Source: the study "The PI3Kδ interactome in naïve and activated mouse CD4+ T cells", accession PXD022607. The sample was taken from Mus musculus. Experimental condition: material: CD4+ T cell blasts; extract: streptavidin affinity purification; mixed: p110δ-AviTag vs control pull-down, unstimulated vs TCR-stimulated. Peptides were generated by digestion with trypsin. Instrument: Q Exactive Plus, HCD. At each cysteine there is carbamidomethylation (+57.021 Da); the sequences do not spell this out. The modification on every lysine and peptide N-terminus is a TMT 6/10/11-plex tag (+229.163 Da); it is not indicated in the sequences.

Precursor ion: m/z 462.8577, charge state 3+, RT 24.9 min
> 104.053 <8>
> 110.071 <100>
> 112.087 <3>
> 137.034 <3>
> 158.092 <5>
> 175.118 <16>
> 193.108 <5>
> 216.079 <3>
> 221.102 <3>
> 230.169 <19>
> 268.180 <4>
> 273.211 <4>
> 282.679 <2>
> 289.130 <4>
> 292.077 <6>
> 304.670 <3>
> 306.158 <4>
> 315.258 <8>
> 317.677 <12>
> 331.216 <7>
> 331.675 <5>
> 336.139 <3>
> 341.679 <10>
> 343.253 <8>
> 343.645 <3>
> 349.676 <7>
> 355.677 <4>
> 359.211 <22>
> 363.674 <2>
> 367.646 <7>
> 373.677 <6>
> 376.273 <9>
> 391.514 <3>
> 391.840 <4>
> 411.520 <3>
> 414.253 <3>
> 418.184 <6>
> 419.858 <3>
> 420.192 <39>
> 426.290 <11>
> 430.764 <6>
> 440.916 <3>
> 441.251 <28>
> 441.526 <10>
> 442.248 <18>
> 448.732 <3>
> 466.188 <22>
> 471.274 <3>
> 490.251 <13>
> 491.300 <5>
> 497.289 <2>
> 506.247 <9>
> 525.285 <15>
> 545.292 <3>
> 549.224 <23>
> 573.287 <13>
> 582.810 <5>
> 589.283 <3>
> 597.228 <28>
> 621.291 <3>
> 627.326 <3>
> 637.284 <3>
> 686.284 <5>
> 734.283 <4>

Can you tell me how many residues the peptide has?
Residue count: 8.

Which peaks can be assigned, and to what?
imm. M 104.05, imm. H 110.07, imm. R-NH3 112.09, y_1-NH3 158.09, y_1 175.12, tag ion 230.17, y_2-NH3 289.13, y_2 306.16, a_1 331.22, b_1 359.21, y_5++ 367.65, p-CH4SO+++ 441.53, b_2-CH4SO 442.25, y_3 466.19, b_2 506.25, b_3-CH4SO 589.28, y_4 597.23, y_5 734.28

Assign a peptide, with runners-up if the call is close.
EM[+15.9949]M[+15.9949]HMCMR, probability 0.99

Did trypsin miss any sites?
The peptide contains none.

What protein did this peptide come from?
Phosphatidylinositol 4,5-bisphosphate 3-kinase catalytic subunit delta isoform (Pik3cd, O35904), residues 712 to 719 (not unique: other genes encoding it, 1).

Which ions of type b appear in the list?
b1 and b2.